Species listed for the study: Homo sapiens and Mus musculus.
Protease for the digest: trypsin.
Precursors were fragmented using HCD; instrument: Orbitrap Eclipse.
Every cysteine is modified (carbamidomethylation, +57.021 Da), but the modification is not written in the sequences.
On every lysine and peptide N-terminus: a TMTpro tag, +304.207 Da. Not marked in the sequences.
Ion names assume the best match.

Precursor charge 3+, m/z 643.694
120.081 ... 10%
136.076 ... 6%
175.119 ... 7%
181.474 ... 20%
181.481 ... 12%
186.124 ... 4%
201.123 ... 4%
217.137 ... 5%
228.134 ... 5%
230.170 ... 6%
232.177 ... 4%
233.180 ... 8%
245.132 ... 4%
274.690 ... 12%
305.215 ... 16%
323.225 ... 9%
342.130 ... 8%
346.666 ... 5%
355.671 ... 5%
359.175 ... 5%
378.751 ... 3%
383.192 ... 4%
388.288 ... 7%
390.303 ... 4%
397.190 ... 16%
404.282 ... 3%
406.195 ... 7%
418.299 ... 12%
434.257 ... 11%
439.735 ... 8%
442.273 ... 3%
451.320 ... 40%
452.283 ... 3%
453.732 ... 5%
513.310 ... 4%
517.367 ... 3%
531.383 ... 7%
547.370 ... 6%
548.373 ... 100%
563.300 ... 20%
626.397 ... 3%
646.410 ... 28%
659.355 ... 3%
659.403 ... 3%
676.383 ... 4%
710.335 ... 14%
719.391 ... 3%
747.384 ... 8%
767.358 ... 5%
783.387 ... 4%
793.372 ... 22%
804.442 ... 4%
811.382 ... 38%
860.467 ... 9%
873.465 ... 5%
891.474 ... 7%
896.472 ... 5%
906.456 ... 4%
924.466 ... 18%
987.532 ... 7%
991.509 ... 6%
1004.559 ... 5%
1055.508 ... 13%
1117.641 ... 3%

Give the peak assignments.
- y2, 548.37
- y1, 451.32
- b4, 811.38
- b4-H2O, 793.37
- b2, 563.30
- b5, 924.47
- tag ion, 305.22
- b3, 710.34
- b6, 1055.51
- y2 2+, 274.69
- b1, 434.26
- b5-CH4SO, 860.47
- b4-CH4SO, 747.38
- b6-CH4SO, 991.51
- int LN, 228.13
- int LM-CO, 217.14
- a5, 896.47
- int MLN, 359.18
- a4, 783.39
- int LM, 245.13
- b5-H2O, 906.46

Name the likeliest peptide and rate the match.
EEM[Oxidation]TLMLNVPK
Chance of being right: 99%

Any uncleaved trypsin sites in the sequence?
The peptide contains none.

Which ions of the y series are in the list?
y1 and y2.